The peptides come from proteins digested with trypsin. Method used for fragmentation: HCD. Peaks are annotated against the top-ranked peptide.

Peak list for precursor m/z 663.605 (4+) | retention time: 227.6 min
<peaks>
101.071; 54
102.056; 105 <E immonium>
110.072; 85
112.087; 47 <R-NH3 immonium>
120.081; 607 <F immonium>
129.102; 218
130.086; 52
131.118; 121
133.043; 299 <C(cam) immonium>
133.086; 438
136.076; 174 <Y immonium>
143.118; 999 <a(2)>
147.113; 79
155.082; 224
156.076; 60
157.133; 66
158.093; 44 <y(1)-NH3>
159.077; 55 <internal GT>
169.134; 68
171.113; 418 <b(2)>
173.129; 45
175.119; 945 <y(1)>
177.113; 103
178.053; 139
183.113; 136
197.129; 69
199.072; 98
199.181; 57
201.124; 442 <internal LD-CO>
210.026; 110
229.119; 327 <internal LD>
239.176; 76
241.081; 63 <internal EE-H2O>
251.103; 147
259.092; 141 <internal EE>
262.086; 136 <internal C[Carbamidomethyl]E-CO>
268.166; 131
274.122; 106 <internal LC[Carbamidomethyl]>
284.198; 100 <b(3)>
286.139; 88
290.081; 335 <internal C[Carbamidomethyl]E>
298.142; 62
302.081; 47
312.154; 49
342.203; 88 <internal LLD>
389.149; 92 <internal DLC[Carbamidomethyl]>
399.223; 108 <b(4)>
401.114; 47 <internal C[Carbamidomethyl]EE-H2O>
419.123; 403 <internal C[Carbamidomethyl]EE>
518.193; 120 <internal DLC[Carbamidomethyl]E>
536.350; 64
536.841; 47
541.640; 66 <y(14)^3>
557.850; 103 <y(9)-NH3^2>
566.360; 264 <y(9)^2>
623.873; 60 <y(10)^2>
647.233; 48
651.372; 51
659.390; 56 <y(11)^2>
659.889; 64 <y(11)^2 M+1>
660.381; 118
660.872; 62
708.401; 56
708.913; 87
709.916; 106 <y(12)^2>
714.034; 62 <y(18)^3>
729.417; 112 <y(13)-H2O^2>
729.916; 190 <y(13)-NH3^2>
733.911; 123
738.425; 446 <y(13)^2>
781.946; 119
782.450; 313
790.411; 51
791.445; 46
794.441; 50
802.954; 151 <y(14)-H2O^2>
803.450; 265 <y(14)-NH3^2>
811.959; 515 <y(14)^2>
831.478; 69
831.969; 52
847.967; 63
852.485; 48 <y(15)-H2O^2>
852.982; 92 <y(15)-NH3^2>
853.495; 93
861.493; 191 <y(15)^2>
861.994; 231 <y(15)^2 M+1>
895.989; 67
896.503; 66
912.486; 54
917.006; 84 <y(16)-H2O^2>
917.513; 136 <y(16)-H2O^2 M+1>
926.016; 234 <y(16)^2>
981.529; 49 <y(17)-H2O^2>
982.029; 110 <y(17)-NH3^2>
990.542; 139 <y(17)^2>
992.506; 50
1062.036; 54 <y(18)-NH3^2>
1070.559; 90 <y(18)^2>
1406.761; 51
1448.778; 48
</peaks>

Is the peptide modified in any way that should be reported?
Yep: carbamidomethylation on C6.

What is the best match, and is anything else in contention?
GLLDLC[Carbamidomethyl]EEVFGTADLYRVLGVRR 99%

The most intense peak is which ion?
At m/z 143.118: a(2), corresponding to the first 2 residues (GL), charge 1+, minus CO.

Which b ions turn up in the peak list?
b2, b3 and b4.